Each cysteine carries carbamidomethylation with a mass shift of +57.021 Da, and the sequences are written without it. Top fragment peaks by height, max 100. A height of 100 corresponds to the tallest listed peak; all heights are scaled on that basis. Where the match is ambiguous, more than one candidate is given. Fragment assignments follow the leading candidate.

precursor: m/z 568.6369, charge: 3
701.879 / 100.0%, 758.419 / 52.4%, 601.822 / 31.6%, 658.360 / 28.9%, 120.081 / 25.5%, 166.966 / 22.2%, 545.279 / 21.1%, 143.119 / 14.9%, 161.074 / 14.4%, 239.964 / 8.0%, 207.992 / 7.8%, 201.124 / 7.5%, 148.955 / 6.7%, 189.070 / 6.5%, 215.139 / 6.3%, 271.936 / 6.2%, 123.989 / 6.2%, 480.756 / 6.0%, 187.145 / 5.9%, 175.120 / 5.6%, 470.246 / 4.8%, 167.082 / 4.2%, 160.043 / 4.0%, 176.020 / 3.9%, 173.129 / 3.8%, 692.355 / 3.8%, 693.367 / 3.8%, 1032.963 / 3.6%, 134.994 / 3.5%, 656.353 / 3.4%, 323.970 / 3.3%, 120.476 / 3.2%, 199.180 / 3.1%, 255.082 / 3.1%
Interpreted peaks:
* 175.120 = y1 +R
* 480.756 = y8++
* 545.279 = y9++ +E
* 601.822 = y10++ +L
* 658.360 = y11++ +L
* 701.879 = y12++ +S
* 189.070 = b2 +GM
* 693.367 = y12-NH3++
* 692.355 = b13-H2O++
* 161.074 = a2
* 173.129 = int IS-CO
* 201.124 = int IS
Potential peptides:
1) GMISLLEAMRGELQR | 98%
Formula: C71H126N22O22S2 | Calculated monoisotopic mass: 1702.8858 Da | Backbone bonds with an ion: 7 of 14 | Organism: Mus musculus | Neutral mass: 1702.889 Da | Order not shown by the fragments: G1-M2, A8-Q14

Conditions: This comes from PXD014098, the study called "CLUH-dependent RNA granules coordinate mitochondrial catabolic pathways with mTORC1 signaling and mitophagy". Source organism: Mus musculus. The sample: material: primary hepatocytes; genotype: liver-specific Cluh knockout. Cleaved with trypsin. Setup: Q Exactive, HCD.